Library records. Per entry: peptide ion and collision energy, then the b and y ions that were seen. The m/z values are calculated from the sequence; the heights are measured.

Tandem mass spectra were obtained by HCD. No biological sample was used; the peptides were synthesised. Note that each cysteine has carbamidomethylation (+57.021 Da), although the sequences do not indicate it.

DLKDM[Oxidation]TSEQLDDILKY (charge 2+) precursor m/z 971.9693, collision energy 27
picco 182.081: 1 = y1
picco 229.118: 7 = b2
picco 310.176: 100 = y2
picco 357.213: 8 = b3
picco 423.260: 36 = y3
picco 472.240: 21 = b4
picco 532.732: 4 = b9 2+
picco 536.344: 19 = y4
picco 589.274: 6 = b10 2+
picco 619.276: 12 = b5
picco 646.787: 6 = b11 2+
picco 651.371: 24 = y5
picco 704.301: 36 = b12 2+
picco 720.323: 10 = b6
picco 760.843: 13 = b13 2+
picco 766.398: 15 = y6
picco 793.866: 1 = y13 2+
picco 807.355: 6 = b7
picco 817.385: 7 = b14 2+
picco 857.914: 58 = y14 2+
picco 879.482: 12 = y7
picco 881.432: 11 = b15 2+
picco 914.456: 58 = y15 2+
picco 936.398: 13 = b8
picco 1007.541: 11 = y8
picco 1064.456: 12 = b9
picco 1136.583: 7 = y9
picco 1177.541: 11 = b10
picco 1223.615: 16 = y10
picco 1292.568: 16 = b11
picco 1324.663: 11 = y11
picco 1407.594: 23 = b12
picco 1471.698: 9 = y12
picco 1520.678: 22 = b13
picco 1586.725: 22 = y13
picco 1633.763: 30 = b14

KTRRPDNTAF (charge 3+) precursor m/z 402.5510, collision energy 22
picco 166.086: 31 = y1
picco 237.123: 1 = y2
picco 377.720: 2 = b6 2+
picco 434.741: 2 = b7 2+
picco 485.265: 21 = b8 2+
picco 520.783: 100 = b9 2+

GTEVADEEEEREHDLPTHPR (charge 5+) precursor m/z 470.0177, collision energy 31
picco 159.076: 41 = b2
picco 175.119: 20 = y1
picco 205.119: 5 = y3 2+
picco 272.172: 43 = y2
picco 288.119: 9 = b3
picco 304.169: 44 = y5 2+
picco 360.711: 17 = y6 2+
picco 387.187: 10 = b4
picco 409.231: 24 = y3
picco 418.225: 4 = y7 2+
picco 458.225: 6 = b5
picco 486.754: 9 = y8 2+
picco 505.915: 12 = y12 3+
picco 510.278: 13 = y4
picco 548.929: 23 = y13 3+
picco 591.943: 29 = y14 3+
picco 607.331: 100 = y5
picco 629.326: 6 = y10 2+
picco 630.286: 66 = y15 3+
picco 653.965: 64 = y16 3+
picco 693.847: 9 = y11 2+
picco 720.415: 20 = y6
picco 758.369: 13 = y12 2+
picco 822.890: 13 = y13 2+
picco 835.442: 11 = y7
picco 887.411: 10 = y14 2+

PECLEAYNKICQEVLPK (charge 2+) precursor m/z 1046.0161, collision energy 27
picco 244.166: 100 = y2
picco 357.250: 27 = y3
picco 387.133: 20 = b3
picco 456.318: 9 = y4
picco 500.217: 7 = b4
picco 629.260: 20 = b5
picco 700.297: 20 = b6
picco 818.361: 25 = b13 2+
picco 863.360: 14 = b7
picco 867.895: 29 = b14 2+
picco 873.450: 9 = y7
picco 924.437: 39 = b15 2+
picco 932.968: 26 = y15 2+
picco 986.534: 15 = y8
picco 1218.582: 8 = b10
picco 1228.672: 10 = y10
picco 1391.735: 18 = y11
picco 1462.772: 9 = y12
picco 1847.867: 8 = b15

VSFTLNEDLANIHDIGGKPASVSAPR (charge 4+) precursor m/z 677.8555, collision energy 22
picco 175.119: 2 = y1
picco 187.108: 22 = b2
picco 334.176: 4 = b3
picco 344.193: 2 = y7 2+
picco 392.719: 10 = y8 2+
picco 430.241: 2 = y4
picco 435.224: 15 = b4
picco 464.585: 3 = y14 3+
picco 485.277: 1 = y10 2+
picco 513.788: 3 = y11 2+
picco 540.294: 12 = y16 3+
picco 548.308: 12 = b5
picco 563.973: 9 = y17 3+
picco 570.330: 6 = y12 2+
picco 601.667: 8 = y18 3+
picco 627.844: 7 = y13 2+
picco 640.010: 29 = y19 3+
picco 642.330: 3 = b18 3+
picco 662.351: 5 = b6
picco 683.024: 28 = y20 3+
picco 687.378: 2 = y7
picco 696.373: 5 = y14 2+
picco 698.360: 2 = b20 3+
picco 721.038: 100 = y21 3+
picco 758.733: 53 = y22 3+
picco 784.431: 6 = y8
picco 792.415: 65 = y23 3+
picco 809.937: 5 = y16 2+
picco 841.438: 45 = y24 3+
picco 845.455: 5 = y17 2+
picco 870.449: 22 = y25 3+
picco 901.997: 3 = y18 2+
picco 959.511: 4 = y19 2+
picco 1081.053: 3 = y21 2+

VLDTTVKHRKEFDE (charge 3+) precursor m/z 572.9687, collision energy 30
picco 148.060: 7 = y1
picco 213.160: 13 = b2
picco 263.087: 2 = y2
picco 480.730: 2 = y7 2+
picco 544.778: 4 = y8 2+
picco 594.312: 4 = y9 2+
picco 644.836: 8 = y10 2+
picco 667.293: 1 = y5
picco 695.360: 27 = y11 2+
picco 752.873: 100 = y12 2+
picco 785.423: 3 = b13 2+
picco 809.415: 51 = y13 2+
picco 823.394: 3 = y6
picco 960.453: 10 = y7
picco 1088.548: 6 = y8

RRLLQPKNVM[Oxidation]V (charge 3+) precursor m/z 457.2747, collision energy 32
picco 118.086: 10 = y1
picco 157.108: 3 = b2 2+
picco 213.650: 1 = b3 2+
picco 265.122: 24 = y2
picco 270.192: 3 = b4 2+
picco 313.210: 1 = b2
picco 334.222: 19 = b5 2+
picco 364.190: 1 = y3
picco 382.748: 4 = b6 2+
picco 446.796: 48 = b7 2+
picco 503.817: 100 = b8 2+
picco 553.351: 50 = b9 2+
picco 626.869: 15 = b10 2+
picco 667.436: 4 = b5
picco 703.381: 3 = y6
picco 764.489: 2 = b6
picco 1006.627: 1 = b8

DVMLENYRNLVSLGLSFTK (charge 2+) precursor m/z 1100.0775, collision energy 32
picco 147.113: 38 = y1
picco 215.103: 36 = b2
picco 248.160: 100 = y2
picco 346.143: 58 = b3
picco 395.229: 53 = y3
picco 459.227: 36 = b4
picco 482.261: 94 = y4
picco 595.345: 28 = y5
picco 624.806: 27 = b10 2+
picco 652.366: 60 = y6
picco 852.483: 50 = y8
picco 1135.520: 30 = b9
picco 1248.604: 42 = b10
picco 1347.673: 80 = b11
picco 1434.705: 53 = b12
picco 1604.810: 30 = b14
picco 1804.926: 38 = b16

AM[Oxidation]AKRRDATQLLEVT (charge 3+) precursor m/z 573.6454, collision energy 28
picco 120.066: 19 = y1
picco 219.134: 9 = y2
picco 348.177: 1 = y3
picco 423.224: 1 = b7 2+
picco 573.312: 9 = y10 2+
picco 574.313: 2 = b5
picco 629.838: 19 = b11 2+
picco 686.380: 19 = b12 2+
picco 750.901: 100 = b13 2+
picco 800.435: 33 = b14 2+

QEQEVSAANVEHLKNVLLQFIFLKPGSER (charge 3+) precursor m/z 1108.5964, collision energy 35
picco 175.119: 26 = y1
picco 258.108: 44 = b2
picco 304.162: 8 = y2
picco 386.167: 17 = b3
picco 448.215: 8 = y4
picco 467.261: 5 = y8 2+
picco 515.210: 16 = b4
picco 545.268: 100 = y5
picco 673.363: 42 = y6
picco 786.447: 27 = y7
picco 933.515: 57 = y8
picco 1046.599: 43 = y9
picco 1070.125: 12 = y18 2+
picco 1134.647: 12 = y19 2+
picco 1193.668: 35 = y10
picco 1241.203: 9 = y21 2+
picco 1276.721: 19 = y22 2+
picco 1312.240: 12 = y23 2+
picco 1321.726: 32 = y11
picco 1355.756: 40 = y24 2+
picco 1405.290: 20 = y25 2+
picco 1434.810: 28 = y12
picco 1469.811: 14 = y26 2+
picco 1547.894: 19 = y13
picco 1889.101: 6 = y16

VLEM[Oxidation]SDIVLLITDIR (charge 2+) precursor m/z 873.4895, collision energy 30
picco 175.119: 17 = y1
picco 213.160: 32 = b2
picco 288.203: 59 = y2
picco 342.202: 23 = b3
picco 403.230: 6 = y3
picco 489.238: 10 = b4
picco 504.278: 46 = y4
picco 617.362: 66 = y5
picco 691.297: 22 = b6
picco 730.446: 51 = y6
picco 804.381: 17 = b7
picco 843.530: 100 = y7
picco 942.598: 96 = y8
picco 1016.533: 8 = b9
picco 1055.682: 30 = y9
picco 1170.709: 29 = y10
picco 1257.741: 64 = y11
picco 1404.777: 17 = y12
picco 1533.819: 16 = y13

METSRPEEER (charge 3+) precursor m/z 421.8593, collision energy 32
picco 175.119: 32 = y1
picco 261.090: 8 = b2
picco 304.162: 34 = y2
picco 330.153: 5 = y5 2+
picco 408.204: 2 = y6 2+
picco 433.204: 6 = y3
picco 451.720: 13 = y7 2+
picco 502.244: 100 = y8 2+
picco 562.247: 2 = y4
picco 566.765: 100 = y9 2+
picco 659.299: 33 = y5